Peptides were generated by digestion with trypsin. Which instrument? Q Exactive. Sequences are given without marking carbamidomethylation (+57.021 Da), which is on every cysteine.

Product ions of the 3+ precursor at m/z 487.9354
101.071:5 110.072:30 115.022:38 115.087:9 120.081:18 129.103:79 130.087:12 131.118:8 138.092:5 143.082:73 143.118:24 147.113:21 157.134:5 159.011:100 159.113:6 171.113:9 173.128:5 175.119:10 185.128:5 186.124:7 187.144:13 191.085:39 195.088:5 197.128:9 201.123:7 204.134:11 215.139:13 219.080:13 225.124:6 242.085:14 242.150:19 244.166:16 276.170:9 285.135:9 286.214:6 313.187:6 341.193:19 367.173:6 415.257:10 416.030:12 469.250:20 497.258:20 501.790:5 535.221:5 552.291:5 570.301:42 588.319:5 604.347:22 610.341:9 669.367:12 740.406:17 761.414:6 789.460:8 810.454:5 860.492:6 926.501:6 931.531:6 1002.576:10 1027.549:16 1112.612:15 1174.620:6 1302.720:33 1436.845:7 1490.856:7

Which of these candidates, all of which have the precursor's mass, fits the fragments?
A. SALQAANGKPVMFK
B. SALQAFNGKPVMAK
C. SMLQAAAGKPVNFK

Option: C; peptide: SMLQAAAGKPVNFK. Per candidate, the matched b and y ions number 1 for A, 1 for B and 8 for C.

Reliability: 0.99
Annotated peaks: 147.113 y1, 604.347 y5, 789.460 y7, 860.492 y8, 931.531 y9, 1002.576 y10, 501.790 y10++, 219.080 b2, 129.103 y1-H2O, 130.087 y1-NH3, 276.170 y2-H2O, 469.250 b10-H2O++, 191.085 a2, 101.071 Imm-Q, 120.081 Imm-F